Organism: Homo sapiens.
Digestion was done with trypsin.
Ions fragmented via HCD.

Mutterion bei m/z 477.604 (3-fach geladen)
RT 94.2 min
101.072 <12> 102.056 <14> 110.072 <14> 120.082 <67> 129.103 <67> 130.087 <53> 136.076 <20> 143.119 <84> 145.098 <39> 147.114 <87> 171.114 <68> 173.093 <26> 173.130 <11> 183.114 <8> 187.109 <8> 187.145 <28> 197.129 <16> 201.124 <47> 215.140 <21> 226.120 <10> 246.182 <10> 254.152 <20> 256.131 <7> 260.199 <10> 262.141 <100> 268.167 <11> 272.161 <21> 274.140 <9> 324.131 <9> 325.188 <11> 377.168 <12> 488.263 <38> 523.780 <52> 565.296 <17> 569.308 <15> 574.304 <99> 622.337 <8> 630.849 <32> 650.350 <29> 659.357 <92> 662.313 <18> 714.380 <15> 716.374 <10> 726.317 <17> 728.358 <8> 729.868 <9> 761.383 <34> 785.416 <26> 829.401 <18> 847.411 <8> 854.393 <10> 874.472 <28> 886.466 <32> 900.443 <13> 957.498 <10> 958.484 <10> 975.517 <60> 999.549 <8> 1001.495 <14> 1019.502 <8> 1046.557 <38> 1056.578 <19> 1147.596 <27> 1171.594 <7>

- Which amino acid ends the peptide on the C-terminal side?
  Lysine, K.

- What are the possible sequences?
  * LGLTATLVREDDK (confidence 99%)

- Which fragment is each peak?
  262.14 → y2
574.30 → y10++
659.36 → y12++
147.11 → y1
143.12 → a2
171.11 → b2
129.10 → y1-H2O
975.52 → y8
130.09 → y1-NH3
523.78 → y9++
145.10 → TA-CO internal
488.26 → y8++
1046.56 → y9
761.38 → y6
630.85 → y11++
650.35 → y12-H2O++
874.47 → y7
187.15 → LT-CO internal
1147.60 → y10
173.09 → TA internal
215.14 → LT internal
272.16 → GLT internal
254.15 → GLT-H2O internal
662.31 → y5
565.30 → y10-H2O++
197.13 → LT-H2O internal
102.06 → immonium E
377.17 → y3
958.48 → y8-NH3
957.50 → y8-H2O
274.14 → TAT internal
622.34 → y11-NH3++
256.13 → TAT-H2O internal

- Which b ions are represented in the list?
  b2.

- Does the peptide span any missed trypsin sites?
  1 left uncut: after R9.

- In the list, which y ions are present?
  y1, y2, y3, y5, y6, y7, y8, y9, y10, y11 and y12.